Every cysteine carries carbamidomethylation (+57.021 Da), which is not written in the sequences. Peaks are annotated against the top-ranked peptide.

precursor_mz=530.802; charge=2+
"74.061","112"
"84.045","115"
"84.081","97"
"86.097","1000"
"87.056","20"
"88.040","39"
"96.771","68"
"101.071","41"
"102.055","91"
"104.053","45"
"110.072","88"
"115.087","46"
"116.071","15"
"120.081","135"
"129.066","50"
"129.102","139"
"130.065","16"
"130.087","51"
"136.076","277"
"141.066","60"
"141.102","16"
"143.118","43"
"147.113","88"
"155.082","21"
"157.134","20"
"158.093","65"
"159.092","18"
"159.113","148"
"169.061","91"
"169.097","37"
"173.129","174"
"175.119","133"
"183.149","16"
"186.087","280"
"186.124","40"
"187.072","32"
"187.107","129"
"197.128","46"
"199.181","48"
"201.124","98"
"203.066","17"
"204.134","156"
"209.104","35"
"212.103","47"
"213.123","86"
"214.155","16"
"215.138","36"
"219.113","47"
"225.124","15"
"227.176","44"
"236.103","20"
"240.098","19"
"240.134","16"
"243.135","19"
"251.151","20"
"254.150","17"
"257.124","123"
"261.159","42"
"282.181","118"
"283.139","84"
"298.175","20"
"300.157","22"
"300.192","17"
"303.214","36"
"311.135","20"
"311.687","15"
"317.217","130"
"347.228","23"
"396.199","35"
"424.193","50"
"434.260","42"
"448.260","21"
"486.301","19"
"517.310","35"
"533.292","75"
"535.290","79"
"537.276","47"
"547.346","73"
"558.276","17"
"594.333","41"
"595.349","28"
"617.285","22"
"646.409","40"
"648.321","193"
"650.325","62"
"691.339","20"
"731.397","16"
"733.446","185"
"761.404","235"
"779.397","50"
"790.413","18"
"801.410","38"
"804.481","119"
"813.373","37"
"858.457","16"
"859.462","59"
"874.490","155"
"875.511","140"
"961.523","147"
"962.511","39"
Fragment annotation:
ion	m/z
immonium L/I	86.097
b2	186.087
y7	733.446
y9	875.511
y1-H2O	129.102
b3	257.124
y8	804.481
SVL-H2O internal	282.181
immonium K-NH3	84.081
b2-NH3	169.061
y1	147.113
y5	547.346
a2	158.093
y1-NH3	130.087
y4	434.260
y6	646.409
b9	801.410
y3	347.228
b4-NH3	311.135
immonium N	87.056
b3-NH3	240.098
SVL internal	300.192
Sequence: ANAASVLSSLK
Estimated probability: 99%
Chemical formula: C45H81N13O16
Explained intensity: 37%
Bond coverage: 9 of 10
Observed mass: 1059.589 Da
Specificity: one end was not made by the enzyme
Residues the ladder does not order: A1-N2

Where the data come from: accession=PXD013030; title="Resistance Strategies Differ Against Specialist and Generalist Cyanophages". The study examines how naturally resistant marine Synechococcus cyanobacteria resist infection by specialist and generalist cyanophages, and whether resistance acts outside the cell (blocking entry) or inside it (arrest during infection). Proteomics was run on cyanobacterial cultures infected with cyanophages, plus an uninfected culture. Experimental condition: organism: Synechococcus; treatment: cyanophage infection. Cleaved with trypsin. The peptide ions were fragmented by HCD; the mass spectrometer was Q Exactive.